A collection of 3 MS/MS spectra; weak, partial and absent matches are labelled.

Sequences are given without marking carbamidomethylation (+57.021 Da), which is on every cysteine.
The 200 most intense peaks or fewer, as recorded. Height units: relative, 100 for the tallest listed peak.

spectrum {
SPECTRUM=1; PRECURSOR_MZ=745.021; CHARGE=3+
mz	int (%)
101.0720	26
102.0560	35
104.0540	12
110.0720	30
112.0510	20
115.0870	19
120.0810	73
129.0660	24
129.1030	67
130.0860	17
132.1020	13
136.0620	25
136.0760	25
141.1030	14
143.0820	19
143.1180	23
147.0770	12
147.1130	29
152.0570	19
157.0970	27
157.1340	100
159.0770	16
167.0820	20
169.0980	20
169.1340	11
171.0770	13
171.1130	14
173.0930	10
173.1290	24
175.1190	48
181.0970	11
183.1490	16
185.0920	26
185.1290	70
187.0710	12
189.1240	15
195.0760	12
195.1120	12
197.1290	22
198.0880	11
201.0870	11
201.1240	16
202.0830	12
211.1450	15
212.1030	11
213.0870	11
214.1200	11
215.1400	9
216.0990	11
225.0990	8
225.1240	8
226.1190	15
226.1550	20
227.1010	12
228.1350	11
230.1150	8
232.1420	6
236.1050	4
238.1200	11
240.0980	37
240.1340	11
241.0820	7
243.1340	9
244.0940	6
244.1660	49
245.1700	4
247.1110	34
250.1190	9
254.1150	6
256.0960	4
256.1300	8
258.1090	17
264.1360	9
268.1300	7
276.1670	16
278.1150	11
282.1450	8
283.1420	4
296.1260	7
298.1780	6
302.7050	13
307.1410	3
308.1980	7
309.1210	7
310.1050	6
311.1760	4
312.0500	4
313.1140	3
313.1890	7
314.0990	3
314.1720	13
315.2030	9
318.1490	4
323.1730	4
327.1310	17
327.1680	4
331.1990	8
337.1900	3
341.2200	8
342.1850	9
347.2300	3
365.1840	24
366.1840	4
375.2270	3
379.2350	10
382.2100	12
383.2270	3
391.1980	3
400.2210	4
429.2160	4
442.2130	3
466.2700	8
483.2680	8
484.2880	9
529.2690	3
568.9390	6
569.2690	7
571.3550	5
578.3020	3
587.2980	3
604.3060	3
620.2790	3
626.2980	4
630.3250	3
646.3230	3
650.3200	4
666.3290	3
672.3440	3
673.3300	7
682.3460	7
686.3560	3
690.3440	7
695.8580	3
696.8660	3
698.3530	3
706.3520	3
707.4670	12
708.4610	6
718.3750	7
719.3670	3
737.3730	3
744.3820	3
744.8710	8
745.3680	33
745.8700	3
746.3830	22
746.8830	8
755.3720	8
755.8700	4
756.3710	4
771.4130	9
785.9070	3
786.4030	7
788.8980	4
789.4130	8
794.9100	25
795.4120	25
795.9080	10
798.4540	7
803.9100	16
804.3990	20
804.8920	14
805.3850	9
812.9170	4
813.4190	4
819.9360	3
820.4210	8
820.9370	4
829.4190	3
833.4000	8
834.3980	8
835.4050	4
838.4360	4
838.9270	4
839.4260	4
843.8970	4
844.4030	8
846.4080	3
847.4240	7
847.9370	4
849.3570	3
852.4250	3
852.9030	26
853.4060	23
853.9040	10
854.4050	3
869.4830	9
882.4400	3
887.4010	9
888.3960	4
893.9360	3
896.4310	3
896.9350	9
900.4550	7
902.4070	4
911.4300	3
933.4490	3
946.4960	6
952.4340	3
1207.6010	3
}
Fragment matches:
* 101.0720 = immonium Q
* 102.0560 = immonium E
* 110.0720 = immonium H
* 129.1030 = y1-H2O
* 130.0860 = y1-NH3
* 147.1130 = y1
* 157.0970 = y3-H2O(2+)
* 157.1340 = a2
* 185.1290 = b2
* 226.1550 = y2-H2O
* 244.1660 = y2
* 245.1700 = y2 isotope
* 264.1360 = internal SPP-H2O
* 282.1450 = internal SPP
* 308.1980 = internal PPL
* 313.1890 = y3-H2O
* 314.1720 = b3
* 331.1990 = y3
* 379.2350 = internal PPLA
* 400.2210 = y4-H2O
* 466.2700 = internal PPLAS
* 620.2790 = y11(2+)
* 650.3200 = y13-H3PO4(2+)
* 789.4130 = y8-H3PO4
* 803.9100 = y16-H3PO4(2+)
* 843.8970 = y16-H2O(2+)
* 847.4240 = y17-H3PO4(2+)
* 852.9030 = y16(2+)
* 853.4060 = y16(2+) isotope
* 853.9040 = y16(2+) 2nd isotope
* 854.4050 = y16(2+) 3rd isotope
Suggested sequence: ALEQSPPLASSHQSSS[Phospho]KSSPK - doubtful or ALEQSPPLASSHQSSSKSS[Phospho]PK - doubtful or ALEQSPPLASSHQS[Phospho]SSKSSPK - doubtful or ALEQSPPLASSHQSS[Phospho]SKSSPK - doubtful
Positional isomers that this scan does not fully resolve.

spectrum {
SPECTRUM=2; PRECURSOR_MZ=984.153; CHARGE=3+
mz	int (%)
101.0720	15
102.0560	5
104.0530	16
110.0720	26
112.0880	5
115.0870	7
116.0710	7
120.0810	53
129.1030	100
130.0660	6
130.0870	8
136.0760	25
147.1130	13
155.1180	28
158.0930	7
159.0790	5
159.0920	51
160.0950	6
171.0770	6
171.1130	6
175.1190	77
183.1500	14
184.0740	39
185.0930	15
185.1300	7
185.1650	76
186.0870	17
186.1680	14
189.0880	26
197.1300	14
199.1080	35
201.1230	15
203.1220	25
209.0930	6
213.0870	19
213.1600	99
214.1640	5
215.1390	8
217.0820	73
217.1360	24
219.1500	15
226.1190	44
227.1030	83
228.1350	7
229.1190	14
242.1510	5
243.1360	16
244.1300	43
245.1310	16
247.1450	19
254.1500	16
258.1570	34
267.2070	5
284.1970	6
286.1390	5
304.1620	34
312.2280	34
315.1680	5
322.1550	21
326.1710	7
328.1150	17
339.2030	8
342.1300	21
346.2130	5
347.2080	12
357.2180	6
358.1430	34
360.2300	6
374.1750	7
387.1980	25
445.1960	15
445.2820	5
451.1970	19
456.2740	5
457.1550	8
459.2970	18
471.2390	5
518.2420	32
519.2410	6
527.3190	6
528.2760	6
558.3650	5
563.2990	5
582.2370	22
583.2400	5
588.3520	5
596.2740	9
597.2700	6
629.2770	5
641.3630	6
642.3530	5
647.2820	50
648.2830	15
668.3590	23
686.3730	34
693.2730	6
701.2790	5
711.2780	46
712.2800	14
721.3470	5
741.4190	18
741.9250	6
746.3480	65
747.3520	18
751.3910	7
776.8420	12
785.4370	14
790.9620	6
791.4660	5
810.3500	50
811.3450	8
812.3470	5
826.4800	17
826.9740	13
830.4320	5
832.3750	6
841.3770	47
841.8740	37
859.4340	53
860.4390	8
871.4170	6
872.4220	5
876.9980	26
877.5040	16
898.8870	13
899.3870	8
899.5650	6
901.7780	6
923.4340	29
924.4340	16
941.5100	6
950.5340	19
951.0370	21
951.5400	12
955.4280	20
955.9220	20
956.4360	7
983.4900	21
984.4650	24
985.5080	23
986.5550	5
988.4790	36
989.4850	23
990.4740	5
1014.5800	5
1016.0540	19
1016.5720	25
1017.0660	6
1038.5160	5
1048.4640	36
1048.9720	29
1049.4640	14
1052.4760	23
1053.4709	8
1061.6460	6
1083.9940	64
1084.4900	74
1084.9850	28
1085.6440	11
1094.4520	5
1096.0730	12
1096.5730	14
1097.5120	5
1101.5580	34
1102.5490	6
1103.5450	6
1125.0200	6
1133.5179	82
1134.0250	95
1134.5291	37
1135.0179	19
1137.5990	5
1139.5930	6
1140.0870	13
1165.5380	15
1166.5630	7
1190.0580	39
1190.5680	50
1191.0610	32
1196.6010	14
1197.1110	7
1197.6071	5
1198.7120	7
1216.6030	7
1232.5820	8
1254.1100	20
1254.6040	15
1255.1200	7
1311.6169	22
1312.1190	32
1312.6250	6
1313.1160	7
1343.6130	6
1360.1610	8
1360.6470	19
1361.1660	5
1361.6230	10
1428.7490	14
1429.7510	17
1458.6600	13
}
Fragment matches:
* 102.0560 = immonium E
* 104.0530 = immonium M
* 112.0880 = immonium R-NH3
* 120.0810 = immonium F
* 158.0930 = y1-NH3
* 175.1190 = y1
* 185.1650 = a2
* 186.1680 = a2 isotope
* 213.1600 = b2
* 214.1640 = b2 isotope
* 258.1570 = y2-CH4SO
* 286.1390 = internal VDA
* 312.2280 = b3
* 322.1550 = y2
* 328.1150 = internal DDP
* 342.1300 = internal DPE
* 346.2130 = internal VVF
* 358.1430 = internal PEM
* 374.1750 = internal EML
* 387.1980 = y3-CH4SO
* 445.2820 = internal VVFV
* 451.1970 = y3
* 457.1550 = internal DDPE
* 459.2970 = b4
* 518.2420 = y4-CH4SO
* 519.2410 = y4-CH4SO isotope
* 558.3650 = b5
* 582.2370 = y4
* 583.2400 = y4 isotope
* 647.2820 = y5-CH4SO
* 648.2830 = y5-CH4SO isotope
* 693.2730 = y5-H2O
* 711.2780 = y5
* 712.2800 = y5 isotope
* 746.3480 = y6-CH4SO
* 747.3520 = y6-CH4SO isotope
* 810.3500 = y6
* 859.4340 = y7-CH4SO
* 860.4390 = y7-CH4SO isotope
* 899.5650 = b8
* 923.4340 = y7
* 924.4340 = y7 isotope
* 988.4790 = y8-CH4SO
* 989.4850 = y8-CH4SO isotope
* 1052.4760 = y8
* 1053.4709 = y8 isotope
* 1085.6440 = b10
* 1101.5580 = y9-CH4SO
* 1198.7120 = b11
* 1311.6169 = y22-NH3(2+)
* 1312.1190 = y22-NH3(2+) isotope
* 1312.6250 = y22-NH3(2+) 2nd isotope
* 1313.1160 = y22-NH3(2+) 3rd isotope
* 1360.6470 = y23-H2O(2+)
Suggested sequence: IVVFVNKVDAIDDPEMLELVEMEM[Oxidation]R - fairly confident

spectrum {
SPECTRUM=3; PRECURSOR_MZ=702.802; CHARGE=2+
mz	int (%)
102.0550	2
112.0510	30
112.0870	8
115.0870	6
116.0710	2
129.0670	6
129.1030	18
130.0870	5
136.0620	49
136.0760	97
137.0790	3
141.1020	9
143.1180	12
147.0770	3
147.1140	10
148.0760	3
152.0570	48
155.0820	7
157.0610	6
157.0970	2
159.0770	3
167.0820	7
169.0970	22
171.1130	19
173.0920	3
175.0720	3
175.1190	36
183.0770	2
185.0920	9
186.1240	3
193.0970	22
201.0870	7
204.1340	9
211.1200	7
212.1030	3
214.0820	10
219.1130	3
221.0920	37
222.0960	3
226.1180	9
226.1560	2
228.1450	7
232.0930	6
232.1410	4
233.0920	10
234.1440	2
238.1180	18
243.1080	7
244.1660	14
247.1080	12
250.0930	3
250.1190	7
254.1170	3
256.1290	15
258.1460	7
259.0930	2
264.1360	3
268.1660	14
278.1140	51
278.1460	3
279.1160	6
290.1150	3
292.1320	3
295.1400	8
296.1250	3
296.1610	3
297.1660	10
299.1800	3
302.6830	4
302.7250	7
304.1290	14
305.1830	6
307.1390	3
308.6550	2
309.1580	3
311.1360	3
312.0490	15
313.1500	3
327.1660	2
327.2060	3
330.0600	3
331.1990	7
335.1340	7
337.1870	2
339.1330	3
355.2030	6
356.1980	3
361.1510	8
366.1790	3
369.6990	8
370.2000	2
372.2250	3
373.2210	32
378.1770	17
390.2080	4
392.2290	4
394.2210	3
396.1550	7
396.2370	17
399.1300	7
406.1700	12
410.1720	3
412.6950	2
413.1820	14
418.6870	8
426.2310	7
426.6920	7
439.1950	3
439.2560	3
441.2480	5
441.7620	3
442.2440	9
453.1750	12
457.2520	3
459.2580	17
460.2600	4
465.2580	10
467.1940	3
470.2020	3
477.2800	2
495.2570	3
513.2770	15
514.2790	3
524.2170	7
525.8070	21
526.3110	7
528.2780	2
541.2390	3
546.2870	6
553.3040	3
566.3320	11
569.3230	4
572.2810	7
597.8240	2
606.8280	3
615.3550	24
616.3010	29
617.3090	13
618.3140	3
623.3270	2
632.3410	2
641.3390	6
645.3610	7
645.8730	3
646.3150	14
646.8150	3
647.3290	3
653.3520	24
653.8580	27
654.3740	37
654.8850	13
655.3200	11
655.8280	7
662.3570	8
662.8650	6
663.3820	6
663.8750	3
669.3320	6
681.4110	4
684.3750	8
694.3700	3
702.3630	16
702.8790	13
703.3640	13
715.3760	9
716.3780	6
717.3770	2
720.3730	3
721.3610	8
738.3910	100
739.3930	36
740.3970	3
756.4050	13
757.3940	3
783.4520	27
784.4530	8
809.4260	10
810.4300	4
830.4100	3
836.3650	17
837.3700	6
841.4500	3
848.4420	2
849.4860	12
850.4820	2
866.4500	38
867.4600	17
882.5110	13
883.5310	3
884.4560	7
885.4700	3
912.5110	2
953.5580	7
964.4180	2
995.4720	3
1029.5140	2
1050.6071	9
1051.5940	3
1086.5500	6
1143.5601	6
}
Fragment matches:
* 112.0870 = immonium R-NH3
* 136.0760 = immonium Y
* 137.0790 = immonium Y isotope
* 175.1190 = y1
* 193.0970 = a2
* 221.0920 = b2
* 222.0960 = b2 isotope
* 226.1180 = internal GAP
* 250.1190 = a3
* 278.1140 = b3
* 279.1160 = b3 isotope
* 292.1320 = internal YGA
* 335.1340 = internal GGYG
* 361.1510 = y6-H2O(2+)
* 369.6990 = y7-H3PO4(2+)
* 370.2000 = y7-H3PO4(2+) isotope
* 373.2210 = y3
* 410.1720 = y7-NH3(2+)
* 418.6870 = y7(2+)
* 442.2440 = y4-H3PO4
* 513.2770 = y5-H3PO4
* 514.2790 = y5-H3PO4 isotope
* 572.2810 = y12-H3PO4(2+)
* 641.3390 = y6-H3PO4
* 738.3910 = y7-H3PO4
* 739.3930 = y7-H3PO4 isotope
* 740.3970 = y7-H3PO4 2nd isotope
* 809.4260 = y8-H3PO4
* 810.4300 = y8-H3PO4 isotope
* 836.3650 = y7
* 837.3700 = y7 isotope
* 866.4500 = y9-H3PO4
* 867.4600 = y9-H3PO4 isotope
* 964.4180 = y9
* 1029.5140 = y10-H3PO4
* 1143.5601 = y12-H3PO4
Suggested sequence: YGGYGAPQAS[Phospho]PTR - confident

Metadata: Species sampled: Neurospora crassa. Cleavage enzyme: trypsin. Acquired on Q Exactive.